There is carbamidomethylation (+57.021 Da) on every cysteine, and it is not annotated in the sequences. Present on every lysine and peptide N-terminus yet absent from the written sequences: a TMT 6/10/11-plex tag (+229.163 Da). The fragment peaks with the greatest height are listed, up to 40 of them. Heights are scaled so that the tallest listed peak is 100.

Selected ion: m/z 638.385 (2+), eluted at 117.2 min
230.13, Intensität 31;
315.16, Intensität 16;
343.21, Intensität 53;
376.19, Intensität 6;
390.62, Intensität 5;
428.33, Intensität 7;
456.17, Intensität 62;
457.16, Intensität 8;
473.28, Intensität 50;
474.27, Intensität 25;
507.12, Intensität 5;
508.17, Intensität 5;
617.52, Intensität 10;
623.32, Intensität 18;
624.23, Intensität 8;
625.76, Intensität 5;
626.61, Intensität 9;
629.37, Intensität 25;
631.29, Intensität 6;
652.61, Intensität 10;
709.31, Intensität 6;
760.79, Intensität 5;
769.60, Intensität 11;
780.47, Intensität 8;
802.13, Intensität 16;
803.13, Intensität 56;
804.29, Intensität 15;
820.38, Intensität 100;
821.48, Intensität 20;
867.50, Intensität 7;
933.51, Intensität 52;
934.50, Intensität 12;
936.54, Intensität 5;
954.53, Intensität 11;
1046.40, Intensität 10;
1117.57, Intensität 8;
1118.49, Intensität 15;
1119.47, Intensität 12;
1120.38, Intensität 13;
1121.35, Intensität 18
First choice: ILPVGASSFR
P(correct): 99%
Mods: only the fixed ones; Elemental formula: C56[13C]4H99N14[15N]O15; Calculated monoisotopic mass: 1274.7550 Da; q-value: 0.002; Observed mass: 1274.755 Da; Residues the ladder does not order: P3-V4, F9-R10
Fragment assignments: {"y8": 820.38, "y9 +L": 933.51, "b1 +I": 343.21, "b2 +L": 456.17, "b4 +PV": 652.61, "b5 +G": 709.31, "b6 +A": 780.47, "b7 +S": 867.50, "b8 +S": 954.53, "b8-H2O": 936.54, "a1": 315.16, "a2": 428.33, "p-H2O 2+": 629.37, "b2 M+1": 457.16, "y8 M+1": 821.48, "y9 M+1": 934.50}

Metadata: The study covers Homo sapiens and Mus musculus. Protease for the digest: trypsin. Dissociation method: CID. MS2 resolution: low (0.5 m/z tolerance).